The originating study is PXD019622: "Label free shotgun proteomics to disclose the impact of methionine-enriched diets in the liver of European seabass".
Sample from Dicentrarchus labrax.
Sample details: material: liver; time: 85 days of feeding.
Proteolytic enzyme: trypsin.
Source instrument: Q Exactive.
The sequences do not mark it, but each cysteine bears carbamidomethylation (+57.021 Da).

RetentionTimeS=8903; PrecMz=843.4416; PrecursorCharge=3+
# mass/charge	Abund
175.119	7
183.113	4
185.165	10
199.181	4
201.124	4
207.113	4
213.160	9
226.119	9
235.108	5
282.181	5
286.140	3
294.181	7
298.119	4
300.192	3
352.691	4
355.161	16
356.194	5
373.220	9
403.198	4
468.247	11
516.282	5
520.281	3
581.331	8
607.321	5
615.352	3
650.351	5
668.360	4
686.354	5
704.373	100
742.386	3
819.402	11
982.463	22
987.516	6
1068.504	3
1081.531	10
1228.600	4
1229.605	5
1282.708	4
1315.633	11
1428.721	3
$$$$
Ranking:
1) LVSIGYPQELLSFVYDPSFPTR 99%
Mods: none
Elemental formula: C120H178N26O34
Calculated mass: 2527.2999 Da
Intensity explained: 87%
Bond coverage: 13 of 21
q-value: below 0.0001
Source protein: 5'-nucleotidase, cytosolic IIb (nt5c2b, A0A8C4IGP8)
Location: 109-130
Residues the ladder does not order: L1-V2, I4-E9, S18-F19, P20-T21
Labelled peaks: 175.119: y1 | 373.220: y3 | 607.321: y5 | 704.373: y6 | 352.691: y6^2 | 819.402: y7 | 982.463: y8 | 1081.531: y9 | 1228.600: y10 | 1315.633: y11 | 1428.721: y12 | 213.160: b2 | 300.192: b3 | 987.516: b9 | 356.194: y3-17 | 282.181: b3-18 | 615.352: b6-18 | 1282.708: b12-18 | 185.165: a2 | 183.113: internal SI-18 | 201.124: internal SI | 207.113: internal SF-28 | 226.119: internal PQ | 235.108: internal SF | 355.161: internal PQE | 468.247: internal PQEL | 581.331: internal PQELL | 668.360: internal PQELLS | 1229.605: y10 13C